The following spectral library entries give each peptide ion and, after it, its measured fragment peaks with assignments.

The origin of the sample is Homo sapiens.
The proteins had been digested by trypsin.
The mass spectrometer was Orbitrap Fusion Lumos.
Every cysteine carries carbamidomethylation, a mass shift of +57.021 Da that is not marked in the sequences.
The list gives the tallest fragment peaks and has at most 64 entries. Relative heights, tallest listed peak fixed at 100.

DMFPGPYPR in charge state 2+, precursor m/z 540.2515
120.080 = 26 imm(F), 127.086 = 1 internal PG-28, 129.102 = 2, 155.081 = 4 internal PG, 171.076 = 11, 175.119 = 1 y1, 217.133 = 2 internal FP-28, 219.079 = 40 a2
245.128 = 1 internal FP, 247.074 = 25 b2, 255.145 = 2 y2-17, 266.647 = 6 y4(2+), 272.171 = 4 y2, 285.156 = 1, 295.158 = 1 y5(2+), 343.685 = 29 y6(2+)
349.121 = 2, 387.202 = 3, 394.143 = 2 b3, 415.197 = 2 internal PGPY, 417.219 = 4 y7(2+), 435.235 = 1 y3, 468.293 = 4, 532.287 = 11 y4
567.360 = 2, 589.309 = 22 y5, 626.329 = 1, 669.334 = 3 y6-17, 682.384 = 3, 686.360 = 100 y6, 833.427 = 10 y7, 909.510 = 2
966.531 = 4
Assignment confidence: 99%

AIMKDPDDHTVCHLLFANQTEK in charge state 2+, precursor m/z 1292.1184
157.133 = 19 a2, 159.023 = 7, 178.334 = 6, 185.127 = 16 b2, 201.427 = 7, 244.130 = 10 internal KD, 260.142 = 40 internal MK, 352.889 = 8
375.169 = 35 internal MKD, 377.205 = 21 y3, 488.243 = 11 y4-17, 505.262 = 11 y4, 541.282 = 19 b5-18, 559.291 = 100 b5, 619.305 = 31 y5, 690.342 = 53 y6
702.273 = 8, 756.394 = 16, 757.412 = 9, 771.372 = 19 b7, 837.409 = 61 y7, 866.890 = 11, 886.396 = 28 b8, 887.413 = 10
950.495 = 36 y8, 1003.959 = 11 y17-18(2+), 1012.977 = 51 y17(2+), 1023.451 = 12 b9, 1040.477 = 10, 1063.583 = 21 y9, 1070.498 = 15 y18(2+), 1124.515 = 13 b10
1135.028 = 12, 1146.036 = 12 b20-17(2+), 1188.541 = 19, 1200.589 = 26, 1201.066 = 12, 1206.565 = 10 b11-17, 1210.558 = 12 b21-17(2+), 1219.552 = 20
1220.083 = 14, 1223.568 = 20 b11, 1228.570 = 14, 1274.624 = 18, 1283.110 = 26 precursor-18(2+), 1283.615 = 63 precursor-17(2+), 1360.668 = 31 y11, 1459.722 = 18 y12
1460.751 = 14, 1519.708 = 12, 1520.694 = 17, 1521.666 = 13, 1560.803 = 13 y13, 1633.750 = 22 b14, 1635.736 = 9, 1697.838 = 32 y14
1746.843 = 19 b15, 1747.868 = 17, 1893.846 = 11, 1894.897 = 13
Assignment confidence: 99%